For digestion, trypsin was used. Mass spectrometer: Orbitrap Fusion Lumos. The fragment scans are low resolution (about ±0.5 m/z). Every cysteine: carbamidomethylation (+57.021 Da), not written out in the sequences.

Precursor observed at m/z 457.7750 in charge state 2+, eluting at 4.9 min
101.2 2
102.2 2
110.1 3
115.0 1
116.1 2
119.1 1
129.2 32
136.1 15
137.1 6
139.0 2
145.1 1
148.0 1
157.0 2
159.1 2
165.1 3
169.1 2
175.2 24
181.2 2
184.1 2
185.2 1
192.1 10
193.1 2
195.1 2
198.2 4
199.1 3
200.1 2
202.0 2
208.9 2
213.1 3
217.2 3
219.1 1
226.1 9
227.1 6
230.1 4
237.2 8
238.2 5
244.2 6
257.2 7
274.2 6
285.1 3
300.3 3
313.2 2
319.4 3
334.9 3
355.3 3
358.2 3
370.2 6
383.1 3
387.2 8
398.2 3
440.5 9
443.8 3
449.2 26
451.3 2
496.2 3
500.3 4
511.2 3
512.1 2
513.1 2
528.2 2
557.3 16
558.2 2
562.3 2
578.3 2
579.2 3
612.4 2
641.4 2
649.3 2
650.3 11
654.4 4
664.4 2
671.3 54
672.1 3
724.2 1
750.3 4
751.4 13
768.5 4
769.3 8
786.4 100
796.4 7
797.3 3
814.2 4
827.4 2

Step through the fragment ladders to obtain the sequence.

At charge 2+, a precursor m/z of 457.7750 gives a neutral mass of 913.535 Da.

Beginning at water plus a proton (19.018), read the y ions from the C-terminus:
y1 175.2: +156.2 = R
y2 274.2: +99.0 = V
y3 387.2: +113.0 = L/I
y4 500.3: +113.1 = L/I
y5 557.3: +57.0 = G
y6 671.3: +114.0 = N
y7 786.4: +115.1 = D
From the final y ion to the whole peptide (MH+): 128.1 = K/Q

From a start of one proton (1.007), the b ions read from the N-terminal end:
b2 244.2: +243.2 = a gap that could be D + K/Q, or E + N, or G + W, or R + S
b3 358.2: +114.0 = N
b5 528.2: +170.0 = a gap that could be A + V, or G + L/I
b6 641.4: +113.2 = L/I
Remainder from the last b ion to MH+ minus water: 255.1 = a gap that could be R + V

The peptide assignment is KDNGLLVR, for which the calculated mass is 913.535 Da. These steps cannot tell L from I or K from Q.

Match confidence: 99%
Peak identities: 157.0 y1-H2O, 175.2 y1, 226.1 b2-H2O, 244.2 b2, 274.2 y2, 358.2 b3, 370.2 y3-NH3, 387.2 y3, 500.3 y4, 511.2 b5-NH3, 528.2 b5, 557.3 y5, 558.2 y5 M+1, 641.4 b6, 654.4 y6-NH3, 671.3 y6, 769.3 y7-NH3, 786.4 y7